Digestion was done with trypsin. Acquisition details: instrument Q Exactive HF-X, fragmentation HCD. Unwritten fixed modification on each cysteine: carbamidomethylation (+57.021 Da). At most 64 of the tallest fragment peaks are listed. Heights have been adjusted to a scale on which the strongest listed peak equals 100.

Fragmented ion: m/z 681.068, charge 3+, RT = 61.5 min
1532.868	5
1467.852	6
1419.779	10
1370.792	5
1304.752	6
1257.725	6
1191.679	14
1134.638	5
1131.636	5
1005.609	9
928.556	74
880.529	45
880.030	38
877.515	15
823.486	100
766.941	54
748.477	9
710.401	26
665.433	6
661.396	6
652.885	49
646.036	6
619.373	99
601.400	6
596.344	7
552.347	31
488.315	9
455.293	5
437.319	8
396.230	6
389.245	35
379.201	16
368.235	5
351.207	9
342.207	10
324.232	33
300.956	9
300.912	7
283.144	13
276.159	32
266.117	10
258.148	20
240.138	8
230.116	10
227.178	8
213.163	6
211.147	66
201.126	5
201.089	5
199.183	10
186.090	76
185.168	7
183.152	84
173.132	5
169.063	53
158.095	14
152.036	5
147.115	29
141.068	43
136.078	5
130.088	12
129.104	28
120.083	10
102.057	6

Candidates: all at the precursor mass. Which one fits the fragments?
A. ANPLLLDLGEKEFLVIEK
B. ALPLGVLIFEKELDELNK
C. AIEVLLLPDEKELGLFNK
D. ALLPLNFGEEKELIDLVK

Chosen: A (ANPLLLDLGEKEFLVIEK).

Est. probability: 99%
Fragment annotation:
y(1)	147.115
y(2)	276.159
y(3)	389.245
y(4)	488.315
y(5)	601.400
y(6)	748.477
y(7)	877.515
y(8)	1005.609
y(10)	1191.679
y(10)++	596.344
y(11)	1304.752
y(11)++	652.885
y(12)++	710.401
y(13)	1532.868
y(13)++	766.941
y(14)++	823.486
y(15)++	880.030
y(16)++	928.556
y(16)+++	619.373
b(2)	186.090
b(3)	283.144
b(4)	396.230
y(1)-H2O	129.104
y(1)-NH3	130.088
y(2)-H2O	258.148
b(2)-NH3	169.063
b(3)-NH3	266.117
b(4)-NH3	379.201
a(2)	158.095
a(4)	368.235
int(PL-CO)	183.152
int(LV-CO)	185.168
int(LL-CO)	199.183
int(PL)	211.147
int(LV)	213.163
int(LL)	227.178
int(PLL)	324.232
int(LLD)	342.207
int(PLLL)	437.319
int(LLLD)	455.293
int(PLLLD)	552.347
int(PLLLDL)	665.433
E immonium	102.057
F immonium	120.083
y(15)++ 13C	880.529